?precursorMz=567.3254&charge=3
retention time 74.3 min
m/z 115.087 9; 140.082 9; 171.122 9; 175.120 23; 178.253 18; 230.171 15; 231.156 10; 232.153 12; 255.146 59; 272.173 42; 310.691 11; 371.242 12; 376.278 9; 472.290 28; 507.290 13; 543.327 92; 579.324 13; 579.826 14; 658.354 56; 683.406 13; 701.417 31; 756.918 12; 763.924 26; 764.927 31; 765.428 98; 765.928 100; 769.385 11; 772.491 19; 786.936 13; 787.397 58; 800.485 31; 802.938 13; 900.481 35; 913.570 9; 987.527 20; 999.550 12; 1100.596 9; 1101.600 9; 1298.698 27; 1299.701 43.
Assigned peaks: 175.12 = y1 | 230.17 = whole tag | 255.15 = y2-NH3 | 272.17 = y2 | 371.24 = y3 | 472.29 = y4 | 543.33 = y5 | 579.32 = b8++ | 579.83 = b8++ M+1 | 658.35 = y6 | 683.41 = b4-H2O | 701.42 = b4 | 769.39 = y7-H2O | 772.49 = a5 | 787.40 = y7 | 800.49 = b5 | 900.48 = y8 | 913.57 = b6 | 999.55 = y9 | 1100.60 = y10 | 1101.60 = y10 M+1
Top candidate: [TMT6plex]-RP[Oxidation]TTVLEDATVPR
ID confidence: about even
Measured neutral mass: 1698.954 Da

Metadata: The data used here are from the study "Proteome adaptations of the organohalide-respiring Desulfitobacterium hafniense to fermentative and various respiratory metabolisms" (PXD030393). The sample originates from Desulfitobacterium hafniense DCB-2. The sample: strain: DCB-2; material: cells; extract: OFF-Gel peptide fraction; fraction: 03. Proteins were digested with trypsin. The fragmentation method was HCD, and the measurements were made on Orbitrap Fusion Lumos.